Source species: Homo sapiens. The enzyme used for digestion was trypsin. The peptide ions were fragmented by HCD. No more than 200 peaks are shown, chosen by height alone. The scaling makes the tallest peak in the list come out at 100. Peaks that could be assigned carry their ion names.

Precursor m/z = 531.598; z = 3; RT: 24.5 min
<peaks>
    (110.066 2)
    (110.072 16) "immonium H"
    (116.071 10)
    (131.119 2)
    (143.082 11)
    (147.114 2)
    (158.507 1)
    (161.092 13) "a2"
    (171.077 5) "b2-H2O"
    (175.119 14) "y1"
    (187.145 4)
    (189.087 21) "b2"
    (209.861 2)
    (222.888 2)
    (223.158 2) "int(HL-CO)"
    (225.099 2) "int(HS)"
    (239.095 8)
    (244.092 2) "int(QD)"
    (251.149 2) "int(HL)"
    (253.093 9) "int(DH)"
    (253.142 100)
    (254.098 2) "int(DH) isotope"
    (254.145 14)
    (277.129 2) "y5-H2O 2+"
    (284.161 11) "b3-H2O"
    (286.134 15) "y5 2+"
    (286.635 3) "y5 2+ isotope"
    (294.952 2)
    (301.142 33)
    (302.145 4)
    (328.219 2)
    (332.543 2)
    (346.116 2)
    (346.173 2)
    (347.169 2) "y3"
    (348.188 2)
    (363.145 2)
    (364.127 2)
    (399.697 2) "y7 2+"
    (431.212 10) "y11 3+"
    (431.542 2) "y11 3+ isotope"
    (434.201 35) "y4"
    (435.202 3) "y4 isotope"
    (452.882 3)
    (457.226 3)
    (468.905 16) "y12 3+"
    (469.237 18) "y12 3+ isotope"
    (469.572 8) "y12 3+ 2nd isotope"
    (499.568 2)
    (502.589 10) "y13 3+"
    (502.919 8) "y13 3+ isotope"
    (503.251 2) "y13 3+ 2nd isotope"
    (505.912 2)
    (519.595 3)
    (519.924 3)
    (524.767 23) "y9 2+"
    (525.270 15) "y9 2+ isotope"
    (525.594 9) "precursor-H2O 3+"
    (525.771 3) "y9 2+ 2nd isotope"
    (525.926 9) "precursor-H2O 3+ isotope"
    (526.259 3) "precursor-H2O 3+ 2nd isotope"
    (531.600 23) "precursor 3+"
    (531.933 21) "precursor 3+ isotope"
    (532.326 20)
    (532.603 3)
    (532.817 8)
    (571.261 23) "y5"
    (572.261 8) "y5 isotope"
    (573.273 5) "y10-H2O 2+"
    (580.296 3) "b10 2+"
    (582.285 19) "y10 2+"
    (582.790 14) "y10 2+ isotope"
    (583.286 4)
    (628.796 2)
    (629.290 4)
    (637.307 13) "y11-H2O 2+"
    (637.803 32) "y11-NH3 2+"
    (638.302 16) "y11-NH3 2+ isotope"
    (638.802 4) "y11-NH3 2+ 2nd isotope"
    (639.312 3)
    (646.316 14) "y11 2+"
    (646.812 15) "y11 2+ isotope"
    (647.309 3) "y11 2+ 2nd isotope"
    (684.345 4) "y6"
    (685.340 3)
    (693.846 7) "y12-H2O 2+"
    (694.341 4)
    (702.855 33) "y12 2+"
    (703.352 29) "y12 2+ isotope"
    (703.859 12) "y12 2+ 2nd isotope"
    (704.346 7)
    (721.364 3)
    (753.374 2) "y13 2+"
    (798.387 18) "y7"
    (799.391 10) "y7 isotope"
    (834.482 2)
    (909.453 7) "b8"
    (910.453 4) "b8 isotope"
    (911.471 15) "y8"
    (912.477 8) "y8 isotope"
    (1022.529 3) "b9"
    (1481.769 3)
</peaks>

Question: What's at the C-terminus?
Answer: Residue: arginine (R).

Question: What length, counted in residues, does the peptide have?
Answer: 14 residues.

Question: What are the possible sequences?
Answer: STLQDHLNIHSGDR
Posterior probability: 99%
Other possibilities: nothing close